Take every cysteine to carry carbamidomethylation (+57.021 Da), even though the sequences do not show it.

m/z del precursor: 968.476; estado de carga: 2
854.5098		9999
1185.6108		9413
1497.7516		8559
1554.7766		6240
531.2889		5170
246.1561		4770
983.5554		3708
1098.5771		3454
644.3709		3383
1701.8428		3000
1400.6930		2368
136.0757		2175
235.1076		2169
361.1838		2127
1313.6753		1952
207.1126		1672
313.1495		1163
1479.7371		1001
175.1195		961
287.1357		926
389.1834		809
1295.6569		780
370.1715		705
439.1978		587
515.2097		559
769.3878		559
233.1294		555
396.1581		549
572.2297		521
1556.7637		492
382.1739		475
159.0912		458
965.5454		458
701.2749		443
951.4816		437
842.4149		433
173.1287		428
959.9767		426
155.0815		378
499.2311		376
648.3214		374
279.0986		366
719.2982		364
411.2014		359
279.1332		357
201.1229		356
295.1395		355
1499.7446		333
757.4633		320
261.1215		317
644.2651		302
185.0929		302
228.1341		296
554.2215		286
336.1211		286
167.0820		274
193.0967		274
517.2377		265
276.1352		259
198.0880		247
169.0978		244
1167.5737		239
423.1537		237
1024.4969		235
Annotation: y1 175.1195; y2 246.1561; y3 361.1838; y5 531.2889; y6 644.3709; y7 757.4633; y8 854.5098; y9 983.5554; y10 1098.5771; y11 1185.6108; y12 1313.6753; y13 1400.6930; y14 1497.7516; y15 1554.7766; y16 1701.8428; b2 235.1076; b3 382.1739; b4 439.1978; y9-H2O 965.5454; y12-H2O 1295.6569; y14-H2O 1479.7371; y15-NH3^2+ 769.3878; y16-H2O^2+ 842.4149; a2 207.1126; a4 411.2014; int. GP 155.0815; int. PS-H2O 167.0820; int. PS 185.0929; int. PSQ-H2O 295.1395; int. PSQ 313.1495; int. GPSQ 370.1715; int. FGPS 389.1834; int. PSQSD 515.2097; imm(Y) 136.0757
First choice: AYFGPSQSDEPILGLDAR
Match probability: 99%
Modified residues: none | Monoisotopic mass: 1934.9374 Da | Bonds covered: 15 of 17 | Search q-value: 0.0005 | Species: Pseudomonas aeruginosa | Precursor neutral mass: 1934.937 Da | Order not fixed by the main ion series: A1-Y2, G14-L15

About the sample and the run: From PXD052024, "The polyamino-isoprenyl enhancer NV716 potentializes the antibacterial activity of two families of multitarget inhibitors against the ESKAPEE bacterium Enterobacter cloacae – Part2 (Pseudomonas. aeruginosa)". Sample from Pseudomonas aeruginosa BWHPSA046. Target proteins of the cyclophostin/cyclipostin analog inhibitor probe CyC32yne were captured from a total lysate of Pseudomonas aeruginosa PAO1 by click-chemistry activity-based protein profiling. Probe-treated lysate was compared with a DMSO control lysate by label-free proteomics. Recorded for this sample: strain: PAO1; material: total cell lysate; extract: streptavidin enrichment of desthiobiotin-clicked proteins. Digestion was done with trypsin. The instrument in this experiment was Q Exactive Plus. Multiply charged fragments may be listed at their singly charged m/z, since the data were charge-deconvoluted.